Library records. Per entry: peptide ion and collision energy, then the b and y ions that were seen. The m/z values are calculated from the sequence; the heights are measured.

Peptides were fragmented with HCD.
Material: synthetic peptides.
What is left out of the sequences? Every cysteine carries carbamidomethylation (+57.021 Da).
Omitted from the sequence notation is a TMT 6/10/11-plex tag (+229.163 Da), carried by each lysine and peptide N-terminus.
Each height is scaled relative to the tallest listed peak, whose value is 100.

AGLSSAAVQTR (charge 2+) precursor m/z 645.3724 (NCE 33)
175.119 2 (y1)
276.167 1 (y2)
301.207 1 (b1)
358.229 1 (b2)
404.225 1 (y3)
471.313 1 (b3)
503.294 1 (y4)
558.345 1 (b4)
574.331 1 (y5)
645.368 100 (y6)
716.414 1 (b6)
732.400 1 (y7)
787.451 2 (b7)
819.432 1 (y8)
886.520 1 (b8)
932.516 1 (y9)
989.537 1 (y10)
1014.578 1 (b9)
1115.626 1 (b10)

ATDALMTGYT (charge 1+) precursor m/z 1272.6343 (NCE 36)
301.207 14 (b1)
402.255 9 (b2)
517.282 100 (b3)
588.319 66 (b4)
701.403 42 (b5)
832.444 3 (b6)
933.491 1 (b7)

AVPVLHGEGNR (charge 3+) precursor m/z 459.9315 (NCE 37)
175.119 9 (y1)
301.207 20 (b1)
335.157 35 (y6(2+))
346.183 15 (y3)
391.699 2 (y7(2+))
400.276 100 (b2)
423.774 2 (b6(2+))
452.284 1 (b7(2+))
475.226 7 (y4)
489.759 3 (y9(2+))
497.328 10 (b3)
516.806 1 (b8(2+))
532.247 70 (y5)
596.397 53 (b4)
669.306 33 (y6)
709.481 18 (b5)
782.390 9 (y7)
881.459 1 (y8)
978.512 3 (y9)

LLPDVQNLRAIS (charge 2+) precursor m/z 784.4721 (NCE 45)
343.254 100 (b1)
446.272 6 (y4)
456.338 45 (b2)
559.356 6 (y5)
639.890 4 (b9(2+))
668.418 49 (b4)
673.399 4 (y6)
767.486 18 (b5)
801.458 3 (y7)
895.545 5 (b6)
900.526 26 (y8)
1009.588 3 (b7)
1015.553 2 (y9)
1112.606 10 (y10)
1122.672 2 (b8)
1225.690 2 (y11)